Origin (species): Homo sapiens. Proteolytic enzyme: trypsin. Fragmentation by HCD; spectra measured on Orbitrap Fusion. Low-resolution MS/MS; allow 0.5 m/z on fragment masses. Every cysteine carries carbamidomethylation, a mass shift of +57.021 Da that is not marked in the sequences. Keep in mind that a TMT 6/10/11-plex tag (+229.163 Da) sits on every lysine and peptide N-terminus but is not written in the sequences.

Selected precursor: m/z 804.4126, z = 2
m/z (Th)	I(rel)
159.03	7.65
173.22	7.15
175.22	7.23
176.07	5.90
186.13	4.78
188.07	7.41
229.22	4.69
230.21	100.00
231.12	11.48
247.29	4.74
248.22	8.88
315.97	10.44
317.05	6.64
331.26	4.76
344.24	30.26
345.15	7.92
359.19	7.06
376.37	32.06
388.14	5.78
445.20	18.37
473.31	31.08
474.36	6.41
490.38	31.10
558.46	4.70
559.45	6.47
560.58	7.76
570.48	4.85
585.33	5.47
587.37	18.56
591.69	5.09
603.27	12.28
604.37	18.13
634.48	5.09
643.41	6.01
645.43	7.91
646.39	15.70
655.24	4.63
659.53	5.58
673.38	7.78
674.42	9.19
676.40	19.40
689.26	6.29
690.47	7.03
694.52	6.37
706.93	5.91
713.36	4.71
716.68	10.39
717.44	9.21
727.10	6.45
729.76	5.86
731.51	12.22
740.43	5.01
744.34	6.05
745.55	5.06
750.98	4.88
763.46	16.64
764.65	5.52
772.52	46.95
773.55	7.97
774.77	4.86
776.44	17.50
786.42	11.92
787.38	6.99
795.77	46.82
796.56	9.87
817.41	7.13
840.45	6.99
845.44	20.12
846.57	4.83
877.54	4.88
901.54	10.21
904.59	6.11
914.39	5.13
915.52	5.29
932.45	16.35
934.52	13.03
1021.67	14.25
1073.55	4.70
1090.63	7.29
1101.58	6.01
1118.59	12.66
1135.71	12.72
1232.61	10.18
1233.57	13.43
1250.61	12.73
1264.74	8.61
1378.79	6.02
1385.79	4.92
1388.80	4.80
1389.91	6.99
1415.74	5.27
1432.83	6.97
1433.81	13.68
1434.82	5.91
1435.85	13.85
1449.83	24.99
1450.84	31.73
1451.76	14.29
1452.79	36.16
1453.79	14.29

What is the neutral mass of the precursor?
It is 1606.811 Da, since (m/z − 1.00728) × 2 gives that value.

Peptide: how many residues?
A total of 10 residues.

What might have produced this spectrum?
1) NENSGNSWNK (prob. 99%)

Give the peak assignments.
- b1, 344.24
- y1, 376.37
- a2, 445.20
- b2, 473.31
- b2 isotope, 474.36
- y2, 490.38
- b3, 587.37
- a4, 646.39
- b4, 674.42
- y3, 676.40
- b5-H2O, 713.36
- b5, 731.51
- y4, 763.46
- y4 isotope, 764.65
- parent-H2O^2+, 795.77
- a6, 817.41
- b6, 845.44
- b6 isotope, 846.57
- y5, 877.54
- b7-H2O, 914.39
- b7-NH3, 915.52
- b7, 932.45
- y6, 934.52
- y7, 1021.67
- b8-NH3, 1101.58
- b8, 1118.59
- y8, 1135.71
- b9, 1232.61
- y9, 1264.74

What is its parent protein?
Protein SCAF11 (SCAF11, Q99590), residues 1052 to 1061.